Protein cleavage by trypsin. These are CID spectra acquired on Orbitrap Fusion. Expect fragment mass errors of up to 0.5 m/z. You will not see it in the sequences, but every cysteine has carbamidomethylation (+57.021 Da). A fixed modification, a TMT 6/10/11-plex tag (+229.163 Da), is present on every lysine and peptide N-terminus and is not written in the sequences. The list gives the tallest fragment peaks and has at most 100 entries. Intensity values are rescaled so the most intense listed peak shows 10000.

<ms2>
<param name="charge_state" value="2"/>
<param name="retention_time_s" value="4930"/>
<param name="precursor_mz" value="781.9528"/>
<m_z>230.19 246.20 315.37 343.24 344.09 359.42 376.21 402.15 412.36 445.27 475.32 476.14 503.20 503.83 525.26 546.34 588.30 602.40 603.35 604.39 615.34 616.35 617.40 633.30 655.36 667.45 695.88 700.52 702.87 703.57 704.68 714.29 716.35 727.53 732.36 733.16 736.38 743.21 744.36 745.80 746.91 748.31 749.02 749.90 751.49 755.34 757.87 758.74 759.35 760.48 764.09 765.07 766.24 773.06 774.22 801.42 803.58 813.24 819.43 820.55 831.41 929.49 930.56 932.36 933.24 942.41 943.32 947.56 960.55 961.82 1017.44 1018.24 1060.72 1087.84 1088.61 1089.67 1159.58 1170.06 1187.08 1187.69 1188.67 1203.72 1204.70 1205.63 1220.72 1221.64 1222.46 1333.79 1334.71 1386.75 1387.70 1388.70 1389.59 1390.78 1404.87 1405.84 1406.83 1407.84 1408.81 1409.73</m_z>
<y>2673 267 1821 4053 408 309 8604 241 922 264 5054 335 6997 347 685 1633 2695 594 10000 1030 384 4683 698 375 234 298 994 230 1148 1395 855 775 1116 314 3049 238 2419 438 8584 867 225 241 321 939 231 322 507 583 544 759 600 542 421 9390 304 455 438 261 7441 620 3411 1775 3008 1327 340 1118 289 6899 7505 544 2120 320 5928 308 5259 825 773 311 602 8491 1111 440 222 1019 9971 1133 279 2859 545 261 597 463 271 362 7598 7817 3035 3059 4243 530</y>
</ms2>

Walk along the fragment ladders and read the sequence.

With m/z 781.9528 and charge 2+, the precursor has a neutral mass of 1561.891 Da.

y series (read from the C-terminus; start 19.018, water plus a proton):
y1 376.21: +357.19 = K(+229.16)
y2 475.32: +99.11 = V
y3 546.34: +71.02 = A
y4 603.35: +57.01 = G
y5 732.36: +129.01 = E
y6 819.43: +87.07 = S
y7 947.56: +128.13 = Q
y8 1060.72: +113.16 = L/I
y9 1220.72: +160.00 = C(+57.02)
Step from the last y ion to MH+: 342.18 = L/I with the terminal +229.16

Reading the b ions from the N-terminus, with a proton (1.007) as the start:
b1 343.24: +342.23 = L/I with the terminal +229.16
b2 503.20: +159.96 = C(+57.02)
b3 616.35: +113.15 = L/I
b4 744.36: +128.01 = Q
b5 831.41: +87.05 = S
b6 960.55: +129.14 = E
b7 1017.44: +56.89 = G
b8 1088.61: +71.17 = A
b9 1187.69: +99.08 = V
Gap between the last b ion and the whole peptide (MH+, less water): 357.20 = K(+229.16)

The peptide LCIQSEGAVK is the match, with a theoretical mass of 1561.890 Da. Caveat: nothing in these steps tells L from I.

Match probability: 0.99
Annotated peaks:
a1	315.37
b1	343.24
y1	376.21
y2	475.32
y2 13C	476.14
b2	503.20
y3	546.34
a3	588.30
y4	603.35
y4 13C	604.39
b3	616.35
b3 13C	617.40
a4	716.35
b4-NH3	727.53
y5	732.36
y5 13C	733.16
b4	744.36
p-H2O 2+	773.06
y6-H2O	801.42
y6	819.43
y6 13C	820.55
b5	831.41
y7-H2O	929.49
b6-H2O	942.41
b6-H2O 13C	943.32
y7	947.56
b6	960.55
b7	1017.44
y8	1060.72
b8	1088.61
b8 13C	1089.67
a9	1159.58
b9	1187.69
b9 13C	1188.67
y9	1220.72
y9 13C	1221.64